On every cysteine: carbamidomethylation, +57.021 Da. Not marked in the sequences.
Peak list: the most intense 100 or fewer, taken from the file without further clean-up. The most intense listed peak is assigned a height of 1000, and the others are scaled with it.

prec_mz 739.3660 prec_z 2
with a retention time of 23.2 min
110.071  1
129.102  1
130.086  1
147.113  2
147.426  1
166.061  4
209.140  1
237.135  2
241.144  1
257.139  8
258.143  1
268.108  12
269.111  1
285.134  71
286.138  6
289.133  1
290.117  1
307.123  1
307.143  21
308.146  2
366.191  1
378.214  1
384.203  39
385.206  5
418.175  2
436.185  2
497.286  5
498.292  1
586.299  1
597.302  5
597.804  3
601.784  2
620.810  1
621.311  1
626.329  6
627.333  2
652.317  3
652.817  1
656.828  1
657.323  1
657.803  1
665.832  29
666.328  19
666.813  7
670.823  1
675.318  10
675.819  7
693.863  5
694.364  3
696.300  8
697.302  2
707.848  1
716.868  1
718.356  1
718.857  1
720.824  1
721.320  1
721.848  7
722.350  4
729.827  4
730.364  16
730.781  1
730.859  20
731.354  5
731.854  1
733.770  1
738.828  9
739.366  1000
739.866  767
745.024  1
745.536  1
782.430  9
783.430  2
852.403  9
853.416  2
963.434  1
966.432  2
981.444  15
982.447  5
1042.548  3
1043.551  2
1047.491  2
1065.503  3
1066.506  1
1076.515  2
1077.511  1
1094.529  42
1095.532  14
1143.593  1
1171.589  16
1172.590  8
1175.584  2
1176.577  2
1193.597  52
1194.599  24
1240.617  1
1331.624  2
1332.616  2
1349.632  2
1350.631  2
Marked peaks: y1 +K = 147.113; y2 +C = 307.143; y3 +E = 436.185; y5 +PY = 696.300; y6 +R = 852.403; y7 +E = 981.444; y8 +I = 1094.529; y9 +V = 1193.597; y9²⁺ = 597.302; y10²⁺ +H = 665.832; b2 +FH = 285.134; b3 +V = 384.203; b4 +I = 497.286; b5 +E = 626.329; b6 +R = 782.430; b8 +PY = 1042.548; b9 +E = 1171.589; b9²⁺ = 586.299; b10 +C = 1331.624; y1-H2O = 129.102; y1-NH3 = 130.086; y2-H2O = 289.133; y2-NH3 = 290.117; y3-H2O = 418.175; y7-H2O = 963.434; y8-H2O = 1076.515; y9-H2O = 1175.584; y9-NH3 = 1176.577; y10-H2O²⁺ = 656.828; b3-H2O = 366.191; b10-NH3²⁺ = 657.803; a2 = 257.139; a9 = 1143.593; prec-H2O²⁺ = 730.364; prec-NH3²⁺ = 730.859; prec²⁺ = 739.366; int. HV-CO = 209.140; int. HV = 237.135; imm. H = 110.071; a2 iso1 = 258.143; b2 iso1 = 286.138; y2 iso1 = 308.146; b3 iso1 = 385.206; b4 iso1 = 498.292; y9²⁺ iso1 = 597.804; b5 iso1 = 627.333; y10-H2O²⁺ iso1 = 657.323; y10²⁺ iso1 = 666.328; y5 iso1 = 697.302; prec-NH3²⁺ iso1 = 731.354; prec-NH3²⁺ iso2 = 731.854; prec²⁺ iso1 = 739.866; b6 iso1 = 783.430; y7 iso1 = 982.447; b8 iso1 = 1043.551; y8-H2O iso1 = 1077.511; y8 iso1 = 1095.532; b9 iso1 = 1172.590; y9 iso1 = 1194.599; b10 iso1 = 1332.616
Possible identities:
- FHVIERPYECK: confident, 99%
PTMs: only the fixed ones
Formula: C67H100N18O18S
Intensity explained: 96%
Cleavages seen: 9 of 10

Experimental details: Experimental condition: run type: standard. Peptide fragmentation: HCD. Material: synthetic peptides.